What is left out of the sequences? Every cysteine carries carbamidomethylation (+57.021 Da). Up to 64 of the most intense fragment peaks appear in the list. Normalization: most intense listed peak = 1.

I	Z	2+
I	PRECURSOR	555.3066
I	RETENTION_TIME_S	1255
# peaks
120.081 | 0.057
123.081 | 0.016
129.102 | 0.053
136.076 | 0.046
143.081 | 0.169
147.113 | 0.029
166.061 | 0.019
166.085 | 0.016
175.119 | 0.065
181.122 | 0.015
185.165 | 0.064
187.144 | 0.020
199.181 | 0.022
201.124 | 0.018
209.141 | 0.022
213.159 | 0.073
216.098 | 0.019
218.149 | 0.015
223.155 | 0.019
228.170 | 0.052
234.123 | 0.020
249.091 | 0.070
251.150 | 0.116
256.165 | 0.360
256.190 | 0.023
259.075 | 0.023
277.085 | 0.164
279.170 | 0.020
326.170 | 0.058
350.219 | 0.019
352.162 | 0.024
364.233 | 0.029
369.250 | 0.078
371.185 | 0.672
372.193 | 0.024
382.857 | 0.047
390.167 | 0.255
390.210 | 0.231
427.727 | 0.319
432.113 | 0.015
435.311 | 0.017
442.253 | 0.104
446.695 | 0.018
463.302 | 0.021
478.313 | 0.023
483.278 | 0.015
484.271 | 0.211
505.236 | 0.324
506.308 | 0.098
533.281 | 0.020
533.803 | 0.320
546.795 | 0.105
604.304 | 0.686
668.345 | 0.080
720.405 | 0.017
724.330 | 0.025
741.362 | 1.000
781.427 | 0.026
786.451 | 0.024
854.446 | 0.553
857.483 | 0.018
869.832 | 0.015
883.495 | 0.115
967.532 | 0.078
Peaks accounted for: 175.119 [y1 +R] | 390.210 [y3 +QS] | 505.236 [y4 +D] | 604.304 [y5 +V] | 741.362 [y6 +H] | 371.185 [y6(2+)] | 854.446 [y7 +L] | 427.727 [y7(2+)] | 967.532 [y8 +I] | 484.271 [y8(2+)] | 143.081 [b1 +(carb)-V] | 256.165 [b2 +I] | 369.250 [b3 +L] | 506.308 [b4 +H] | 720.405 [b6 +VD] | 724.330 [y6-17] | 228.170 [a2] | 478.313 [a4] | 546.795 [parent-17(2+)] | 216.098 [internal QS] | 223.155 [internal LH-28] | 251.150 [internal LH] | 350.219 [internal LHV] | 352.162 [internal HVD] | 364.233 [internal ILH] | 463.302 [internal ILHV]
Likeliest peptide: (carb)-VILHVDQSR, 99%
Modifications: carbamylation on the N-terminus
Error: -0.2 ppm
Protein: DNA topoisomerase 2-binding protein 1 (TOPBP1, Q92547)
Position in protein: 1399-1407
Protein's organism: Homo sapiens
Order not shown by the fragments: Q7-S8

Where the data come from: The analysed material came from Homo sapiens. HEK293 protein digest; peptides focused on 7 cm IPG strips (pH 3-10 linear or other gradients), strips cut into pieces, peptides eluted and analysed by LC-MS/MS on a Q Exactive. Sample conditions: run type: fraction series; strain: HEK293; material: cells; fraction: 08. Digestion: trypsin. Method used for fragmentation: HCD.